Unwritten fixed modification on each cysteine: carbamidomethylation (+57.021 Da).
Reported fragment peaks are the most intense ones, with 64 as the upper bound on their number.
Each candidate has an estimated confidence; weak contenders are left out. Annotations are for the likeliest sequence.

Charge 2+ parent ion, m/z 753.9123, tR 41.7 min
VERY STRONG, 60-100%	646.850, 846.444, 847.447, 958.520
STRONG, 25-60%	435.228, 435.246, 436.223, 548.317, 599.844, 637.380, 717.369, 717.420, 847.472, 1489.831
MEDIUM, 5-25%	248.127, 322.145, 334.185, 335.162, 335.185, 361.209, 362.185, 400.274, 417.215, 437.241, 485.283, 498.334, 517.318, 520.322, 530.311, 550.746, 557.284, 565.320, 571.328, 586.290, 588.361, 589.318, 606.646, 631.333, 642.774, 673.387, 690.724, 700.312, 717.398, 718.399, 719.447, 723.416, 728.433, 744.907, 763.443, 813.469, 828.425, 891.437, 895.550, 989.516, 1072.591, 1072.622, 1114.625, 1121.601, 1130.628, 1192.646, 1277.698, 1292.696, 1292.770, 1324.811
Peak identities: 517.318 [y5], 588.361 [y6], 717.398 [y7], 846.444 [y8], 1072.591 [y10], 565.320 [y11++], 1292.696 [y12], 646.850 [y12++], 435.228 [b4], 548.317 [b5], 571.328 [y6-NH3], 828.425 [y8-H2O], 417.215 [b4-H2O], 530.311 [b5-H2O], 520.322 [a5], 744.907 [p-H2O++]
Sequence: TLYGLIEEAGKANK (firm)
Modifications: none | Chemical formula: C67H111N17O22 | Theoretical neutral mass: 1505.8090 Da | Mass error: +0.7 ppm | Explained intensity: 28% | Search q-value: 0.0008 | Residues the ladder does not order: T1-L2, G10-K14

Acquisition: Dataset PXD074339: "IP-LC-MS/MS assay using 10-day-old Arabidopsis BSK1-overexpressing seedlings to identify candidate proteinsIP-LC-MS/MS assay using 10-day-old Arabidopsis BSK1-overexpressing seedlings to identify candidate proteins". The sample was obtained from Arabidopsis thaliana. The study seeks proteins that interact with the kinase BSK1 in Arabidopsis. The proteins underwent trypsin digestion. Acquired on timsTOF Pro with CID.